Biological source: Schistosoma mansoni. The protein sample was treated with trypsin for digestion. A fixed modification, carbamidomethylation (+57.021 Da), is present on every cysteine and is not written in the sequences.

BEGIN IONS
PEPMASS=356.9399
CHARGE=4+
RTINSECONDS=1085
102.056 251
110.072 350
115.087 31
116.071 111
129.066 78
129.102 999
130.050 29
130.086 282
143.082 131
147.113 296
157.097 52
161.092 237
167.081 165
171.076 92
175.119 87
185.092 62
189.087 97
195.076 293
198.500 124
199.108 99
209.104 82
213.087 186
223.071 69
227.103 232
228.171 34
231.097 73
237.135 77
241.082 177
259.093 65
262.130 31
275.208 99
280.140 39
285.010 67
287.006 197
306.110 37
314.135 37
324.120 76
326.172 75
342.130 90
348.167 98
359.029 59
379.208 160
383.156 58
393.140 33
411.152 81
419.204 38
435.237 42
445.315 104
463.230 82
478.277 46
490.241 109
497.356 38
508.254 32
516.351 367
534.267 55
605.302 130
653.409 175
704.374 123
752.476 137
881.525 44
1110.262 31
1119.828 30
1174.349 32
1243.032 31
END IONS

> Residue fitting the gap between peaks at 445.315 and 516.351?
The distance between the peaks is 71.036, which fits the residue mass of alanine (A), 71.037.

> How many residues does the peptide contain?
Length: 13 residues.

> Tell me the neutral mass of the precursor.
1423.730 Da [(m/z − 1.00728) × 4].

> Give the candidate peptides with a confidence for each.
1. EETSPEVHAAVKK	confident

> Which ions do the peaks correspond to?
a1 at 102.056; imm. H at 110.072; y1-H2O at 129.102; y1-NH3 at 130.086; y1 at 147.113; a2 at 231.097; b2-H2O at 241.082; b2 at 259.093; y2 at 275.208; HAA internal at 280.140; SPE internal at 314.135; PEV internal at 326.172; b3-H2O at 342.130; VHAA internal at 379.208; y4 at 445.315; PEVH internal at 463.230; y5 at 516.351; PEVHA internal at 534.267; PEVHAA internal at 605.302; y6 at 653.409; y7 at 752.476; y8 at 881.525